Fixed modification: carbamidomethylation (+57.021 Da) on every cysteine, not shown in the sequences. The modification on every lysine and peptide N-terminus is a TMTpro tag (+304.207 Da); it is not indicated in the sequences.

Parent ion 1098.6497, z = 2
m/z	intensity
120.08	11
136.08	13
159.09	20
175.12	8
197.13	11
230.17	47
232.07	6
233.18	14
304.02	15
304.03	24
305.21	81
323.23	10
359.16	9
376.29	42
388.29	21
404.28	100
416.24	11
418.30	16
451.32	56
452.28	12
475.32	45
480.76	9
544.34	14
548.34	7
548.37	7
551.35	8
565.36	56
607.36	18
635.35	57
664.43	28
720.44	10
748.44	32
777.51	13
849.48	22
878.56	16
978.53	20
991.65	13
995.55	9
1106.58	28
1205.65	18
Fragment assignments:
451.32	y1
565.36	y2
664.43	y3
777.51	y4
878.56	y5
991.65	y6
404.28	b1
475.32	b2
635.35	b3
748.44	b4
849.48	b5
978.53	b6
1106.58	b7
1205.65	b8
548.34	y2-NH3
376.29	a1
607.36	a3
720.44	a4
232.07	int. AC
359.16	int. TEQ
305.21	intact tag
Best match: VACITEQVLTLVNK (almost certain, 99%)
Modified residues: only the fixed ones
Chemical formula: C85[13C]14H172N20[15N]4O28S
Calculated mass: 2195.2845 Da
Explained intensity: 71%
Backbone bonds with an ion: 13 of 13
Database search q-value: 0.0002
Organism: Rattus norvegicus
Neutral mass: 2195.285 Da

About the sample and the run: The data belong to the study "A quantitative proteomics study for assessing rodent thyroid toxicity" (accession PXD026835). Sampled organism(s): Rattus norvegicus. Sample conditions: strain: Wistar (RjHan:WI), male; material: liver; fraction: 1. Protease for the digest: trypsin. The fragmentation method was HCD, and the measurements were made on Q Exactive HF.